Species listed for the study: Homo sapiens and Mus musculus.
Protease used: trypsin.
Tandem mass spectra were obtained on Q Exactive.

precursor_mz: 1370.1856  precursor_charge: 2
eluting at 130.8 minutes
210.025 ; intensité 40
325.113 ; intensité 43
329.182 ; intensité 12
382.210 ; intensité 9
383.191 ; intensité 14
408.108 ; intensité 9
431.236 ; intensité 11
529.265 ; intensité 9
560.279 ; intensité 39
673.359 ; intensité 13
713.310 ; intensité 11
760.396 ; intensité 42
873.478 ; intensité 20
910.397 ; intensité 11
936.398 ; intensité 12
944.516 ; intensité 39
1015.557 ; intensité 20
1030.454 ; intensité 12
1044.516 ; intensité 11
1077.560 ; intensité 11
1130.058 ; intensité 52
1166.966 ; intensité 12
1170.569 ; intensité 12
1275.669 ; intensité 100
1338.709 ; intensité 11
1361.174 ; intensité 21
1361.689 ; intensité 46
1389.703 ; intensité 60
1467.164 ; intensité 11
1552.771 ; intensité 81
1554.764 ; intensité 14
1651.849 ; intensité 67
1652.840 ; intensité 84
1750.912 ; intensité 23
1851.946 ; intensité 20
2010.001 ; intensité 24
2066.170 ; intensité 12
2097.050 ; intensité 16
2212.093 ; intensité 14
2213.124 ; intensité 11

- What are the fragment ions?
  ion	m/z
b3	329.182
b4-H2O	382.210
b4-NH3	383.191
y3	431.236
b5	529.265
y4	560.279
y5	673.359
b7-NH3	713.310
y6	760.396
y7	873.478
y8	944.516
y9	1015.557
y21++	1170.569
y11	1275.669
precursor-H2O++	1361.174
precursor-NH3++	1361.689
y12	1389.703
y13	1552.771
y14	1651.849
y14 iso1	1652.840
y15	1750.912
y16	1851.946
y18	2010.001
y19	2097.050

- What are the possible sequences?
  QSLAENSGTTVVYNPYAALSIEQQR (99%)